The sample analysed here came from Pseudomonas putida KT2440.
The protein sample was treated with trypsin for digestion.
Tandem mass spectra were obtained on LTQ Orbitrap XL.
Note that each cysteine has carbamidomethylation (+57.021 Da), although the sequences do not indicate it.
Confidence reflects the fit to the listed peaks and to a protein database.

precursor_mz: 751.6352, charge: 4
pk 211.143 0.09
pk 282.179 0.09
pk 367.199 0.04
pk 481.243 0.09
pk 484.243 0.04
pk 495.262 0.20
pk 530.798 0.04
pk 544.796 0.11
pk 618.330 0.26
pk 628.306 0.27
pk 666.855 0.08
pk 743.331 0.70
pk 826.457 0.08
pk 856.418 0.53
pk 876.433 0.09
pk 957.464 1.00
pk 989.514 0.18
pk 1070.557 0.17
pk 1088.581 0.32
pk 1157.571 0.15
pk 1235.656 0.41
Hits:
* KHYLGLNYVFPIASDQSLTLDFNGYK, probability 99%
Modifications: none
From protein: Outer-membrane porin D (oprQ, Q88R66)
Position in protein: 230-255
Organism: Pseudomonas putida
Residues whose order the peaks leave open: K1-N7, I12-Q16, G24-K26
Peak identities: {"internal PI": 211.143, "internal PIA": 282.179, "y3": 367.199, "y4": 481.243, "b8(2+)": 495.262, "b9(2+)": 544.796, "b10(2+)": 618.330, "y5": 628.306, "b11(2+)": 666.855, "y6": 743.331, "b7": 826.457, "y7": 856.418, "y16-NH3(2+)": 876.433, "y8": 957.464, "b8": 989.514, "y9": 1070.557, "b9": 1088.581, "y10": 1157.571, "b10": 1235.656}